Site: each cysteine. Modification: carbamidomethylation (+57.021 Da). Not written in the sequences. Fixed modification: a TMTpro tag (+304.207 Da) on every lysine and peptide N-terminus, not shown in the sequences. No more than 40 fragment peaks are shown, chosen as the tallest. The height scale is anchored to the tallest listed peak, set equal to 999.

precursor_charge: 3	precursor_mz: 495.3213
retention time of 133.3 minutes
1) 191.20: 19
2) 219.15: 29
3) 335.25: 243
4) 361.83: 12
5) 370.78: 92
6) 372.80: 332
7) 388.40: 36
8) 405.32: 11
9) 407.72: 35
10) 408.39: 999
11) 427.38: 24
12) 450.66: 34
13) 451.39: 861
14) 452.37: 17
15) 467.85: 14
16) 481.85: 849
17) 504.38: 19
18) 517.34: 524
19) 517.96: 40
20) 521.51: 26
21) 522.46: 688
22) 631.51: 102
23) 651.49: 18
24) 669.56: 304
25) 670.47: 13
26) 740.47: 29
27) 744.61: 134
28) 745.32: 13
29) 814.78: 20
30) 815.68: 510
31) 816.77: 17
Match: VGGLLAFAK, almost certain
Mods: only the fixed ones
Elemental formula: C58[13C]14H120N12[15N]4O16
Precursor mass error: +0.1 ppm
Matched intensity: 95%
Backbone bonds with an ion: 5 of 8
Species: Homo sapiens
Neutral mass: 1482.942 Da
Order taken from the database: V1-L4
Peaks accounted for: 335.25 y3^2, 370.78 y4^2, 372.80 b5^2, 408.39 b6^2, 427.38 y5^2, 451.39 y1, 452.37 y1 13C, 481.85 b7^2, 517.34 b8^2, 522.46 y2, 631.51 b4, 669.56 y3, 670.47 y3 13C, 740.47 y4, 744.61 b5, 815.68 b6, 816.77 b6 13C

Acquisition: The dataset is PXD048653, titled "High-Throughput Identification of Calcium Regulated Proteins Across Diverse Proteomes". This sample is of Homo sapiens origin. The sample: strain: HEK293T; material: cell lysate, soluble fraction after heating; treatment: thermal gradient 42-62 °C (PISA). The proteins had been digested by trypsin. Mass spectrometer: Orbitrap Eclipse. Fragmentation method: CID. Low-resolution MS/MS; allow 0.5 m/z on fragment masses.